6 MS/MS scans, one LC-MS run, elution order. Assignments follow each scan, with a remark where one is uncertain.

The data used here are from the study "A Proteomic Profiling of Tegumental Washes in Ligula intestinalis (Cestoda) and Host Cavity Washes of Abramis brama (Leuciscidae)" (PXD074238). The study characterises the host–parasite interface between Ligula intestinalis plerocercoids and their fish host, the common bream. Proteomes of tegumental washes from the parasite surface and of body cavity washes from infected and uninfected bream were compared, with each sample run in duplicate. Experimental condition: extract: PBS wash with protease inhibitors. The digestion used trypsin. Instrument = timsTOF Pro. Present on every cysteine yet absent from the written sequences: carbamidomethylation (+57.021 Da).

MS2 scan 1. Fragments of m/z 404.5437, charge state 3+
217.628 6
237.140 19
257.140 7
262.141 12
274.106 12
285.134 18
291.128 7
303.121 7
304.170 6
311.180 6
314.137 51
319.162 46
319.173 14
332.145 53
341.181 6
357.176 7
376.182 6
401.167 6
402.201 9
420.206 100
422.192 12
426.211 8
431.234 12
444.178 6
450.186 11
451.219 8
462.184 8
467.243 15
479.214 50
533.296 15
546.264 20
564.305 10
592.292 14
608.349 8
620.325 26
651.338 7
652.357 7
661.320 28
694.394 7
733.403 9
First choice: GHHFLSITGDK, probability 0.99
Cleavages seen: 7 of 10
Interpreted peaks:
217.628 6 unknown
237.140 19 unknown
257.140 7 int HF-28
262.141 12 y_2
274.106 12 unknown
285.134 18 int HF
291.128 7 unknown
303.121 7 unknown
304.170 6 unknown
311.180 6 unknown
314.137 51 b_3-18
319.162 46 y_3
319.173 14 unknown
332.145 53 b_3
341.181 6 unknown
357.176 7 unknown
376.182 6 unknown
401.167 6 unknown
402.201 9 y_4-18
420.206 100 y_4
422.192 12 int HHF
426.211 8 unknown
431.234 12 unknown
444.178 6 unknown
450.186 11 unknown
451.219 8 a_4
462.184 8 unknown
467.243 15 unknown
479.214 50 b_4
533.296 15 y_5
546.264 20 unknown
564.305 10 a_5
592.292 14 b_5
608.349 8 unknown
620.325 26 y_6
651.338 7 unknown
652.357 7 unknown
661.320 28 b_6-18
694.394 7 unknown
733.403 9 y_7

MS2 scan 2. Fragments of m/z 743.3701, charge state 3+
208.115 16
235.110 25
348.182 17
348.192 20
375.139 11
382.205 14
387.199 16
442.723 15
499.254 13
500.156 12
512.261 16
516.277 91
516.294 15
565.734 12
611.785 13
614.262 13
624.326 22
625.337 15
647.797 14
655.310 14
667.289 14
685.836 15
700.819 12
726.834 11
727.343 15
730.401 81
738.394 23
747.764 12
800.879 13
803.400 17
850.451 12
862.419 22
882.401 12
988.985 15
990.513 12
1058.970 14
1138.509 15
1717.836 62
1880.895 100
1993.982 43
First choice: SFLYIEKDQDCVTLPANSK, probability 0.90
Cleavages seen: 6 of 18
Interpreted peaks:
208.115 16 unknown
235.110 25 b_2
348.182 17 unknown
348.192 20 b_3
375.139 11 unknown
382.205 14 unknown
387.199 16 unknown
442.723 15 unknown
499.254 13 y_5-17
500.156 12 unknown
512.261 16 unknown
516.277 91 y_5
516.294 15 unknown
565.734 12 unknown
611.785 13 b_10-17^2
614.262 13 unknown
624.326 22 unknown
625.337 15 unknown
647.797 14 unknown
655.310 14 unknown
667.289 14 unknown
685.836 15 unknown
700.819 12 unknown
726.834 11 unknown
727.343 15 unknown
730.401 81 y_7
738.394 23 unknown
747.764 12 unknown
800.879 13 unknown
803.400 17 unknown
850.451 12 unknown
862.419 22 unknown
882.401 12 unknown
988.985 15 b_17-18^2
990.513 12 unknown
1058.970 14 unknown
1138.509 15 unknown
1717.836 62 y_15
1880.895 100 b_16
1993.982 43 y_17

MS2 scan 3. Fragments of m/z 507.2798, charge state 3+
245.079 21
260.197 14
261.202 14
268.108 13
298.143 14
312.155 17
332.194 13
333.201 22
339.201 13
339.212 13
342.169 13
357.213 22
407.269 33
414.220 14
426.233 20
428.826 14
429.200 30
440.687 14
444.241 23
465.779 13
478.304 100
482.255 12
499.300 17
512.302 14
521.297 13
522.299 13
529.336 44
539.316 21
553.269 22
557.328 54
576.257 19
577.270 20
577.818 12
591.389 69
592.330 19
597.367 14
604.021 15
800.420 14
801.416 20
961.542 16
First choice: KVESLQDELAFLK, probability 0.99
Cleavages seen: 8 of 12
Interpreted peaks:
245.079 21 int DE
260.197 14 y_2
261.202 14 unknown
268.108 13 unknown
298.143 14 unknown
312.155 17 unknown
332.194 13 int LAF
333.201 22 unknown
339.201 13 b_3-18
339.212 13 unknown
342.169 13 unknown
357.213 22 b_3
407.269 33 y_3
414.220 14 unknown
426.233 20 b_4-18
428.826 14 unknown
429.200 30 int DELA
440.687 14 unknown
444.241 23 b_4
465.779 13 unknown
478.304 100 y_4
482.255 12 y_8^2
499.300 17 unknown
512.302 14 unknown
521.297 13 unknown
522.299 13 unknown
529.336 44 a_5
539.316 21 b_5-18
553.269 22 unknown
557.328 54 b_5
576.257 19 unknown
577.270 20 unknown
577.818 12 unknown
591.389 69 y_5
592.330 19 unknown
597.367 14 unknown
604.021 15 unknown
800.420 14 b_7
801.416 20 unknown
961.542 16 unknown

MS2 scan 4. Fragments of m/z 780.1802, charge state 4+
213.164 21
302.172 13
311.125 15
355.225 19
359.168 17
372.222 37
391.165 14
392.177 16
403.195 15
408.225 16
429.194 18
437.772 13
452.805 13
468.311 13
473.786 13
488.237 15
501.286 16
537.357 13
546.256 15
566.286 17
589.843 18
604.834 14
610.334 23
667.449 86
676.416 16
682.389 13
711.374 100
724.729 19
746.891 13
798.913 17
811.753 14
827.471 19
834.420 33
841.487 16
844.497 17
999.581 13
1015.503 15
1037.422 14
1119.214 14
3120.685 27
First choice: KGLIAAICAGPTALLAHGIAYGSTVTTHPGAK, probability 0.60; or something unlisted, probability 0.40
Interpreted peaks:
213.164 21 unknown
302.172 13 unknown
311.125 15 unknown
355.225 19 unknown
359.168 17 unknown
372.222 37 y_4
391.165 14 unknown
392.177 16 unknown
403.195 15 unknown
408.225 16 unknown
429.194 18 unknown
437.772 13 unknown
452.805 13 unknown
468.311 13 unknown
473.786 13 unknown
488.237 15 unknown
501.286 16 unknown
537.357 13 unknown
546.256 15 unknown
566.286 17 unknown
589.843 18 unknown
604.834 14 unknown
610.334 23 y_6
667.449 86 b_7
676.416 16 unknown
682.389 13 unknown
711.374 100 y_7
724.729 19 unknown
746.891 13 unknown
798.913 17 y_16^2
811.753 14 unknown
827.471 19 b_8
834.420 33 y_17^2
841.487 16 unknown
844.497 17 unknown
999.581 13 unknown
1015.503 15 unknown
1037.422 14 unknown
1119.214 14 unknown
3120.685 27 unknown

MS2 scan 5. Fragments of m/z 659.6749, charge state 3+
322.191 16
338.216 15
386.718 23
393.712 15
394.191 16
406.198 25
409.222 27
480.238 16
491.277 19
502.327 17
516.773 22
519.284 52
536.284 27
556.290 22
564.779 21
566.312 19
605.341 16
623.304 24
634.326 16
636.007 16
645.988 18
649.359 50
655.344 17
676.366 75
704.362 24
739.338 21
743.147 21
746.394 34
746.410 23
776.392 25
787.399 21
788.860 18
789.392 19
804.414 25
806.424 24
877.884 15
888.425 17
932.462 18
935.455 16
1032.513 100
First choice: YELLINAQPMQPVADFK, probability 0.99
Cleavages seen: 8 of 16
Interpreted peaks:
322.191 16 unknown
338.216 15 unknown
386.718 23 unknown
393.712 15 y_7-18^2
394.191 16 unknown
406.198 25 b_3
409.222 27 unknown
480.238 16 y_4
491.277 19 unknown
502.327 17 unknown
516.773 22 unknown
519.284 52 b_4
536.284 27 unknown
556.290 22 unknown
564.779 21 unknown
566.312 19 unknown
605.341 16 unknown
623.304 24 unknown
634.326 16 unknown
636.007 16 unknown
645.988 18 unknown
649.359 50 unknown
655.344 17 unknown
676.366 75 y_6
704.362 24 unknown
739.338 21 unknown
743.147 21 unknown
746.394 34 unknown
746.410 23 b_6
776.392 25 unknown
787.399 21 y_7-17
788.860 18 unknown
789.392 19 unknown
804.414 25 y_7
806.424 24 unknown
877.884 15 unknown
888.425 17 unknown
932.462 18 unknown
935.455 16 y_8
1032.513 100 y_9

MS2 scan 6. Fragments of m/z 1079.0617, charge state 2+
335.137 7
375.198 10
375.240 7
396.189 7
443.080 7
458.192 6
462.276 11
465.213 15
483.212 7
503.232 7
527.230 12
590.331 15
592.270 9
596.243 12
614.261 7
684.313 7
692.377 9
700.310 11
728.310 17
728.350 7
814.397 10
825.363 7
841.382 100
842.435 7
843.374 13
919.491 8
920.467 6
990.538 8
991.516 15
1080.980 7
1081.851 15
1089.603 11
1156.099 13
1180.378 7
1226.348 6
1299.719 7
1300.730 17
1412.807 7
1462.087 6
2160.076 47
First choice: QGGLGSMNIPLVADLTQSISR, probability 0.90
Cleavages seen: 8 of 20
Interpreted peaks:
335.137 7 unknown
375.198 10 unknown
375.240 7 y_3
396.189 7 b_5-17
443.080 7 unknown
458.192 6 unknown
462.276 11 y_4
465.213 15 unknown
483.212 7 b_6-17
503.232 7 unknown
527.230 12 unknown
590.331 15 y_5
592.270 9 unknown
596.243 12 unknown
614.261 7 b_7-17
684.313 7 unknown
692.377 9 unknown
700.310 11 unknown
728.310 17 b_8-17
728.350 7 unknown
814.397 10 unknown
825.363 7 unknown
841.382 100 b_9-17
842.435 7 unknown
843.374 13 unknown
919.491 8 y_8
920.467 6 unknown
990.538 8 y_9
991.516 15 unknown
1080.980 7 unknown
1081.851 15 unknown
1089.603 11 y_10
1156.099 13 unknown
1180.378 7 unknown
1226.348 6 unknown
1299.719 7 y_12
1300.730 17 unknown
1412.807 7 y_13
1462.087 6 unknown
2160.076 47 unknown